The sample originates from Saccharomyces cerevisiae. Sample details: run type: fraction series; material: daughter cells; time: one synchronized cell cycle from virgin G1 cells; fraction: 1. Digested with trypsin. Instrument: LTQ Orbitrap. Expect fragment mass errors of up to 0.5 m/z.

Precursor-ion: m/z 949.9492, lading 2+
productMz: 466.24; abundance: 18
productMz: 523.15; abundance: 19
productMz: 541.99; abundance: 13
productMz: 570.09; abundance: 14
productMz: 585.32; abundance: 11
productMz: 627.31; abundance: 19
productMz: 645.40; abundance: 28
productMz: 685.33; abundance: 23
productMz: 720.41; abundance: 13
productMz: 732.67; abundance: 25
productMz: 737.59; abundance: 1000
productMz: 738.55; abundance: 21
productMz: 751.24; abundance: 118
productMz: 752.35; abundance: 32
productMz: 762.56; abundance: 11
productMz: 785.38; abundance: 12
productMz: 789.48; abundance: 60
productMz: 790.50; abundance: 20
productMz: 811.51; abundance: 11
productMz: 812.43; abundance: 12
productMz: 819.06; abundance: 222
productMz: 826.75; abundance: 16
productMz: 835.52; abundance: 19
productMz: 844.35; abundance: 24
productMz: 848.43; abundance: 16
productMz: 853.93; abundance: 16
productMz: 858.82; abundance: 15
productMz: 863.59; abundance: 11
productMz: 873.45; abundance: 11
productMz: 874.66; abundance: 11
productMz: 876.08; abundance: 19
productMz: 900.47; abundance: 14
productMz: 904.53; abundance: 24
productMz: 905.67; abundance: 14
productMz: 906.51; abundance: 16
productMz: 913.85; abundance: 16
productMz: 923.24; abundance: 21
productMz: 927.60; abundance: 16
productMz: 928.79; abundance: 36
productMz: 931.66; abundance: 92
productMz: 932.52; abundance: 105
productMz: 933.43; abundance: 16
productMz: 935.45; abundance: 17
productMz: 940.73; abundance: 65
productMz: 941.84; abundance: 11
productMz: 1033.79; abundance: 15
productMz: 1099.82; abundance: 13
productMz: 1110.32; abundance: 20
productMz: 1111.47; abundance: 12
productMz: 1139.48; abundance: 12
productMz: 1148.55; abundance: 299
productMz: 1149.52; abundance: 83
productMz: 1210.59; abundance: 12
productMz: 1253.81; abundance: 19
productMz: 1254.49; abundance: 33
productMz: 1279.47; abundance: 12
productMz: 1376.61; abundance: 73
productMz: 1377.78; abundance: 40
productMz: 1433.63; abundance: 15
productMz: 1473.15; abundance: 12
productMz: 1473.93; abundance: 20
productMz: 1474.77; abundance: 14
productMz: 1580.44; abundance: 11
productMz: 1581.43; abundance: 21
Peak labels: y7 (789.48); y8 +D (904.53); y10 +PF (1148.55); y12 +PM (1376.61); y13²⁺ +P (737.59); y14²⁺ +Y (819.06); b6 (751.24); b6 13C (752.35); y7 13C (790.50); y8 13C (905.67); y12 13C (1377.78)
First choice: FDYPPMPFDGFLFGSR(+6)
Reliability: almost certain
Other contenders: -
PTMs: a heavy SILAC label on R16
Calculated monoisotopic mass: 1897.8805 Da
Explained intensity: 62%
Bonds covered: 6 of 15
Protein match: Fatty acid synthase subunit beta (FAS1, P07149)
Protein positions: 789-804
Protein's organism: Saccharomyces cerevisiae